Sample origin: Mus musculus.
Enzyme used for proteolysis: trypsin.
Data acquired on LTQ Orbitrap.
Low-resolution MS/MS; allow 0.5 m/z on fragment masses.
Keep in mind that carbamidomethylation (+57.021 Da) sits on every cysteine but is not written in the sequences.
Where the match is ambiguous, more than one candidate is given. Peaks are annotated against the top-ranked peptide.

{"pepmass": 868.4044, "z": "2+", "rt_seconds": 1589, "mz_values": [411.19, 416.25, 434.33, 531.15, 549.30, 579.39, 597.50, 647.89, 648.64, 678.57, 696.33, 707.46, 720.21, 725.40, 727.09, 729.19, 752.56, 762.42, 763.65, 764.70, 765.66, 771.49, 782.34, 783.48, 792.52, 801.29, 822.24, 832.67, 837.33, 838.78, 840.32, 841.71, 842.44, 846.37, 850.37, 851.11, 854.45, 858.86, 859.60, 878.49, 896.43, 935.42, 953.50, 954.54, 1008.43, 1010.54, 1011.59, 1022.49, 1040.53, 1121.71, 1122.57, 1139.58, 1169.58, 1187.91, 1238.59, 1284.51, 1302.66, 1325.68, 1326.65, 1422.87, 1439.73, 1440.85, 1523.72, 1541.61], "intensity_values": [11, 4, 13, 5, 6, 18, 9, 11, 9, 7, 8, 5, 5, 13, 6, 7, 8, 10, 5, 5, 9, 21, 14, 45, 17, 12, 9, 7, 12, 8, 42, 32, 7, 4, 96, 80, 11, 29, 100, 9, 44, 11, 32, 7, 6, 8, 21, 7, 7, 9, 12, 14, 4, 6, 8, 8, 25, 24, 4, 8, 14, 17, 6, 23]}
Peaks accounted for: 411.19 = b4, 416.25 = y4-H2O, 434.33 = y4, 549.30 = y5, 579.39 = b6-H2O, 597.50 = b6, 696.33 = y6, 707.46 = b7-H2O, 725.40 = b7, 762.42 = y14-H2O²⁺, 771.49 = y14²⁺, 783.48 = y7, 792.52 = b15²⁺, 840.32 = b8, 859.60 = p-H2O²⁺, 878.49 = y8-H2O, 896.43 = y8, 935.42 = b9-H2O, 953.50 = b9, 954.54 = b9+i, 1011.59 = y9, 1022.49 = b10-H2O, 1040.53 = b10, 1122.57 = y10-NH3, 1139.58 = y10, 1169.58 = b11-H2O, 1238.59 = y11, 1302.66 = b12, 1325.68 = y12, 1326.65 = y12+i, 1439.73 = b13, 1440.85 = y13, 1523.72 = y14-H2O
Leading candidate: GHTDSVQDISFDHSGK(+6) 0.99
Modified residues: a heavy SILAC label on K16
Formula: C66[13C]6H108N22O28
Intensity explained: 56%
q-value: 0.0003
Protein match: Platelet-activating factor acetylhydrolase IB subunit beta (Pafah1b1, P63005)
Residues: 148-163
Protein's organism: Mus musculus
Order not fixed by the main ion series: G1-H2, S14-G15